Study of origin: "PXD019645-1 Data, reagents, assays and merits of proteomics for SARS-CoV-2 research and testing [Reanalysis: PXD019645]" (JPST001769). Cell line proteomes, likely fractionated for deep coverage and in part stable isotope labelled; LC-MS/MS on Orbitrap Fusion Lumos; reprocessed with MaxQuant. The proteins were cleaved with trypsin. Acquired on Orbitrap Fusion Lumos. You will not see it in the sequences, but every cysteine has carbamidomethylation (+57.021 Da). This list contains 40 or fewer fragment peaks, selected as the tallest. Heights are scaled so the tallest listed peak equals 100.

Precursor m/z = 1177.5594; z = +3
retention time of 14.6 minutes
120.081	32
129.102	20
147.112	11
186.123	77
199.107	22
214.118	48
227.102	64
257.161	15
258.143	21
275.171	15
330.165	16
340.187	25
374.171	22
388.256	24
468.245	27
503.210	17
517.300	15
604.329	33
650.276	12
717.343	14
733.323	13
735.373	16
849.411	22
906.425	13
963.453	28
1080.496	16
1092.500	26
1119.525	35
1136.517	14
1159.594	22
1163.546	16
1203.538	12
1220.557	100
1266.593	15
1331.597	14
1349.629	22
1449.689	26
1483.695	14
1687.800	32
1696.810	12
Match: NVSTSKPEFEFTTLDFPELQGAENNMSEIQK (very high, 99%)
Theoretical neutral mass: 3529.6559 Da | Share of listed intensity explained: 86% | Cleavages seen: 16 of 30 | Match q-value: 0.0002 | Measured neutral mass: 3529.656 Da | Residues whose order the peaks leave open: N1-V2, S3-E10, T12-D15, P17-Q20
Annotation: 147.112: y1; 275.171: y2; 388.256: y3; 517.300: y4; 604.329: y5; 735.373: y6; 849.411: y7; 963.453: y8; 1092.500: y9; 1163.546: y10; 1220.557: y11; 1687.800: y15; 214.118: b2; 1119.525: b10; 1266.593: b11; 1696.810: b15; 129.102: y1-H2O; 257.161: y2-H2O; 258.143: y2-NH3; 1203.538: y11-NH3; 1331.597: y12-NH3; 1349.629: b12-H2O; 186.123: a2; 199.107: internal PE-CO; 227.102: internal PE; 330.165: internal TLD; 340.187: internal PEL; 374.171: internal PEF; 468.245: internal PELQ; 503.210: internal PEFE; 120.081: imm. F